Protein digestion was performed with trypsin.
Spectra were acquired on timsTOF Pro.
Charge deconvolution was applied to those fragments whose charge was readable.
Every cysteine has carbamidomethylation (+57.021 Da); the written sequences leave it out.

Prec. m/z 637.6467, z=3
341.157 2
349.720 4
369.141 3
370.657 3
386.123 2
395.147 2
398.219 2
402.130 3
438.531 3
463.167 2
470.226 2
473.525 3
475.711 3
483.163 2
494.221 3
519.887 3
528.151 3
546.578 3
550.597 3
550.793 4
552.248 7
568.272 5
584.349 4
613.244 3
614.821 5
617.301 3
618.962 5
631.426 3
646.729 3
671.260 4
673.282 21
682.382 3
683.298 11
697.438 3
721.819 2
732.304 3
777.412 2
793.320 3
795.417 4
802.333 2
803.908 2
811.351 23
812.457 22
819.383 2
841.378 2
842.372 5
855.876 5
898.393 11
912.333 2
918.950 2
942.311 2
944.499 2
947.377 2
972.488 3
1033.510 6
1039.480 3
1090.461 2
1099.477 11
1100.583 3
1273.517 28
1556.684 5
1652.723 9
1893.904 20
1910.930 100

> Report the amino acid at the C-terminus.
R (arginine).

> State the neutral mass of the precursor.
By the relation M = (m/z − 1.00728) × 3, M is 1909.918 Da.

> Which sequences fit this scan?
#1 RLLNSLDCKQDEYTR (confidence 0.99)

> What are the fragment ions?
398.219 (b(7)-NH3 2+) | 470.226 (y(7) 2+) | 550.793 (b(9) 2+) | 568.272 (y(4)) | 584.349 (b(5)) | 614.821 (b(10) 2+) | 683.298 (y(5)) | 697.438 (b(6)) | 795.417 (b(7)-NH3) | 811.351 (y(6)) | 812.457 (b(7)) | 944.499 (a(8)) | 972.488 (b(8)) | 1099.477 (y(8)) | 1100.583 (b(9)) | 1910.930 (prec)

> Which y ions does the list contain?
y4, y5, y6, y7 and y8.

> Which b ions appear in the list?
b5, b6, b7, b8, b9 and b10.

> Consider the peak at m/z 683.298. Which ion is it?
The ion y(5) gives the peak at m/z 683.298; it corresponds to the last 5 residues (DEYTR), charge 1+.

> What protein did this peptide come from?
Armadillo repeat-containing protein 12 (Armc12, Q80X86), residues 72 to 86.